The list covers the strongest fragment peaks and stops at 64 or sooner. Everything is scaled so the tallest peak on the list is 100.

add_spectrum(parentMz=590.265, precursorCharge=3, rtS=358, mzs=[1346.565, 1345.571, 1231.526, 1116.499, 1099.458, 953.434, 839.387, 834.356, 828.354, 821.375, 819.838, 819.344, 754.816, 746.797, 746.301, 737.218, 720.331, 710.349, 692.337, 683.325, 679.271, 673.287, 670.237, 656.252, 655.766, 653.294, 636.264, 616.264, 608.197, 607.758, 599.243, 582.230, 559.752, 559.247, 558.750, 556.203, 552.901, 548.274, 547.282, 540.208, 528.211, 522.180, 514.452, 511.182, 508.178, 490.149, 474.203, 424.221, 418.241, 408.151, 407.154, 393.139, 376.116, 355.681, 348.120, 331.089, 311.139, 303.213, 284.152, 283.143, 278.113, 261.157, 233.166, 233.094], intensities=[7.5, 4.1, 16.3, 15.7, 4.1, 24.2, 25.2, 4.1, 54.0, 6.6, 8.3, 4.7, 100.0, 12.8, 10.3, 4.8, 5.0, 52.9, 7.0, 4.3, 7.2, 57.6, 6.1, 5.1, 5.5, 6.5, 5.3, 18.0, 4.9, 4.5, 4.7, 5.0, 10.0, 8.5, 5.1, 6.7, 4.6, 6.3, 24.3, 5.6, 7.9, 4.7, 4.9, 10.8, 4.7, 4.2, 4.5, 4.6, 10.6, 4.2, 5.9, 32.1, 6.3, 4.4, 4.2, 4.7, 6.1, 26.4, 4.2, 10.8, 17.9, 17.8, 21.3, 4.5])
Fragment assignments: 754.82 -> y11^2; 673.29 -> y10^2; 828.35 -> y12^2; 710.35 -> y5; 393.14 -> YND internal; 303.21 -> y2; 839.39 -> y6; 547.28 -> y4; 953.43 -> y7; 233.17 -> a2; 616.26 -> y9^2; 278.11 -> YN internal; 261.16 -> b2; 1231.53 -> y9; 1116.50 -> y8; 746.80 -> y11-NH3^2 M+1; 283.14 -> FY-CO internal; 418.24 -> y3; 746.30 -> y11-NH3^2; 819.84 -> y12-NH3^2; 692.34 -> y5-H2O; 556.20 -> YNDY internal; 821.38 -> y6-H2O; 653.29 -> b5; 311.14 -> FY internal; 407.15 -> YNE internal; 540.21 -> FYND internal; 636.26 -> b5-NH3; 558.75 -> y8^2; 522.18 -> DYNE internal; 819.34 -> y12-H2O^2; 424.22 -> b3; 607.76 -> y9-NH3^2; 355.68 -> y5^2; 1099.46 -> y8-NH3; 1345.57 -> y10
Peptide candidates:
* LFYNDYNEYEDRK - 0.99
Calculated monoisotopic mass: 1767.7740 Da
Bonds covered: 11 of 12
Protein's organism: Acetivibrio thermocellus
Precursor neutral mass: 1767.773 Da

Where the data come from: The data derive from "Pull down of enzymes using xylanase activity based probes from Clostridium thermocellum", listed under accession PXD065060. The sample was obtained from Acetivibrio thermocellus DSM 2360. Sample details: strain: DSM 2360; material: secretome; medium: MTC medium with cellobiose. Proteins were subjected to digestion with trypsin. The instrument in this experiment was timsTOF HT.